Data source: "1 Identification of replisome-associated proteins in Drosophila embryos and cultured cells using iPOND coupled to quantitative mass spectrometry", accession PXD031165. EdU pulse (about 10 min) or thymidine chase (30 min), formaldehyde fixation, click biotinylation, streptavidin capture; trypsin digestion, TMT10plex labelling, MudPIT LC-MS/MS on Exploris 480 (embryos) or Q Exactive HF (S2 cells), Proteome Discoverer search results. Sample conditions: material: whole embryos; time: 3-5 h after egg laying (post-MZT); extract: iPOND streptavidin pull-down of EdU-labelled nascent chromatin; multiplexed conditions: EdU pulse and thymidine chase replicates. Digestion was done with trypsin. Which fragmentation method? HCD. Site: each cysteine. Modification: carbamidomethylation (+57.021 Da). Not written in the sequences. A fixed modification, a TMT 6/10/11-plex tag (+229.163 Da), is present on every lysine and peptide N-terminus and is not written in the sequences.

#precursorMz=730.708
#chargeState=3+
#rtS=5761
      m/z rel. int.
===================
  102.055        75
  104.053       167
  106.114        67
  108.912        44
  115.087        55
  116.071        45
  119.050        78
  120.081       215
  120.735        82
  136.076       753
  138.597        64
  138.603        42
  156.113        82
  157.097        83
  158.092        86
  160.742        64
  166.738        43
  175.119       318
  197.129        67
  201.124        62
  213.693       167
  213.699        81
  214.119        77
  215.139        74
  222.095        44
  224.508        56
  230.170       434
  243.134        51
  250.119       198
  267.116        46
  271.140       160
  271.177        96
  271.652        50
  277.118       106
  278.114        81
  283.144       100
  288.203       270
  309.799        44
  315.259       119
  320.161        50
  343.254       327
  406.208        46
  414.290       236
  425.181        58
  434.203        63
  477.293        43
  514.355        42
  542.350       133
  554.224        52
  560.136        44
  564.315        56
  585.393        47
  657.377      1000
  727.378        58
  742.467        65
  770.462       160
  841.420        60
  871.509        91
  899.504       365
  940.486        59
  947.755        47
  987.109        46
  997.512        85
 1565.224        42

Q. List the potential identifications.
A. IAQDLEMYGVNYFEIR
P(correct): 99%
Close rivals: n/a

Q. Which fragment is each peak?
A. imm E = 102.055 | imm M = 104.053 | imm F = 120.081 | imm Y = 136.076 | internal-GV = 157.097 | y1-NH3 = 158.092 | y1 = 175.119 | internal-VN = 214.119 | internal-LE-CO = 215.139 | cleaved tag = 230.170 | internal-LE = 243.134 | internal-NY-CO = 250.119 | internal-GVN = 271.140 | y2-NH3 = 271.177 | internal-FE = 277.118 | internal-NY = 278.114 | y2 = 288.203 | a1 = 315.259 | internal-YGV = 320.161 | b1 = 343.254 | b2 = 414.290 | internal-NYF = 425.181 | internal-YGVN = 434.203 | a3 = 514.355 | b3 = 542.350 | internal-NYFE = 554.224 | y4 = 564.315 | b4 = 657.377 | y5 = 727.378 | a5 = 742.467 | b5 = 770.462 | y6 = 841.420 | a6 = 871.509 | b6 = 899.504 | y7 = 940.486 | y8 = 997.512

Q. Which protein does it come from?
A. Moesin/ezrin/radixin homolog 1 (Moe, P46150), residues 195 to 210; the same sequence is also encoded elsewhere (other genes: 1).

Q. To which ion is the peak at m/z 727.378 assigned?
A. The peak at m/z 727.378 comes from y5, that is, the last 5 residues (YFEIR), charge 1+.

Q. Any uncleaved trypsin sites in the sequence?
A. No missed cleavages.

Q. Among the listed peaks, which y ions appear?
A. y1, y2, y4, y5, y6, y7 and y8.